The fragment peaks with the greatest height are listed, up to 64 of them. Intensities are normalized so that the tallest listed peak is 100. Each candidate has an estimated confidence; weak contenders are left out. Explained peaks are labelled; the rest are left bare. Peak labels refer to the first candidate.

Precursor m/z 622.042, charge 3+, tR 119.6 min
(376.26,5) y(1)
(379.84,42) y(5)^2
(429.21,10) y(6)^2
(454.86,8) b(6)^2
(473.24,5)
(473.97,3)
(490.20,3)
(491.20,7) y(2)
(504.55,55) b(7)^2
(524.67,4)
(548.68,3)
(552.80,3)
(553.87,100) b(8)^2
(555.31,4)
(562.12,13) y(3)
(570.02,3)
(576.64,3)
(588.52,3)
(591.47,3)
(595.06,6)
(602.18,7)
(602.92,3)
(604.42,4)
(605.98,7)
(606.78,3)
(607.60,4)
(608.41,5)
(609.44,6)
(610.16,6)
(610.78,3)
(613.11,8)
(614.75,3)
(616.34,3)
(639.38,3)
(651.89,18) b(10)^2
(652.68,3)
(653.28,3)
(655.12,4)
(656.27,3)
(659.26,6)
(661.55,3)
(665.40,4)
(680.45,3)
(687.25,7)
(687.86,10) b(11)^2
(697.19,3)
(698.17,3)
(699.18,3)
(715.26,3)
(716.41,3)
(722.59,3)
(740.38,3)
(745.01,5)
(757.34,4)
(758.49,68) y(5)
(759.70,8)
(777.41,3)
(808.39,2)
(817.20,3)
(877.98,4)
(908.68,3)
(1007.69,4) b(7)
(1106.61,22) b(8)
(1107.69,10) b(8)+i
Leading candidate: [TMT6plex]-QPPVAWVVPVADK[TMT6plex] - 0.99
Modifications: a TMT 6/10/11-plex tag on the N-terminus and a TMT 6/10/11-plex tag on K13; Bonds covered: 6 of 12; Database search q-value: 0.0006; From protein: Epidermal growth factor receptor substrate 15-like 1 (Eps15l1, Q60902); Protein positions: 262-274; Species: Mus musculus

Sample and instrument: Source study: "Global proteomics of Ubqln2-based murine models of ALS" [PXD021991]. The study's record names Homo sapiens and Mus musculus. Sample conditions: material: hippocampus; tmt channels: Ubqln2 knockout and wild type littermates mixed; method: TMT10-plex SPS-MS3, Orbitrap Fusion; fraction: 2. The enzyme used for digestion was trypsin. The peptide ions were fragmented by CID. Fragment masses are of low resolution, good to about 0.5 m/z.